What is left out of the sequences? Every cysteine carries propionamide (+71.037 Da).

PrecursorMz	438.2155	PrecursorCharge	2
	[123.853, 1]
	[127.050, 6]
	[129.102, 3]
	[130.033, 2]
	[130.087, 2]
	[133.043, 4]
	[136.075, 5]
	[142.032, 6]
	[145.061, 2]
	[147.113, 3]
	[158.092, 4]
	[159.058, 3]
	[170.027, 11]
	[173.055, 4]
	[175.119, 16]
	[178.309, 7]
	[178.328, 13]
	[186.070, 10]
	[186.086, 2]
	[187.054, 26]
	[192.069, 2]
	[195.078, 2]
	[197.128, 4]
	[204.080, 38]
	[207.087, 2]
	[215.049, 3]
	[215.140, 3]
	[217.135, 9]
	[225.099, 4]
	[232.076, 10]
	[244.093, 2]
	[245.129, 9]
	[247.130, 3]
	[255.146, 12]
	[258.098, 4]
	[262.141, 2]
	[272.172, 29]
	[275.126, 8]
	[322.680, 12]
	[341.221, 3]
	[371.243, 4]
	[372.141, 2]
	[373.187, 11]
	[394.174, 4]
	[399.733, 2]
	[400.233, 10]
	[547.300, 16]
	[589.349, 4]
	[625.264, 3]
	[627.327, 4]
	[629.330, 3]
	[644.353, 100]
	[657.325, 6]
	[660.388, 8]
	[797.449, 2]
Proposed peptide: GCPFQPR
Posterior probability: 0.99
Lower-ranked matches: none in contention
Mods: only the fixed ones; Precursor mass error: +5.1 ppm; Matched intensity: 60%; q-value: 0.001; Observed mass: 874.416 Da; Residues whose order the peaks leave open: G1-C2
Interpreted peaks:
158.092 → y1-NH3
175.119 → y1
204.080 → a2
217.135 → PF-CO internal
232.076 → b2
245.129 → PF internal
255.146 → y2-NH3
272.172 → y2
322.680 → y5++
373.187 → PFQ internal
400.233 → y3
547.300 → y4
627.327 → y5-NH3
644.353 → y5

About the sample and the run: Experimental condition: organism: Arabidopsis thaliana; material: recombinant DMC1 protein purified from Escherichia coli; treatment: in vitro ubiquitination assay. Peptides were generated by digestion with trypsin. The measurements were made on Orbitrap Fusion Lumos.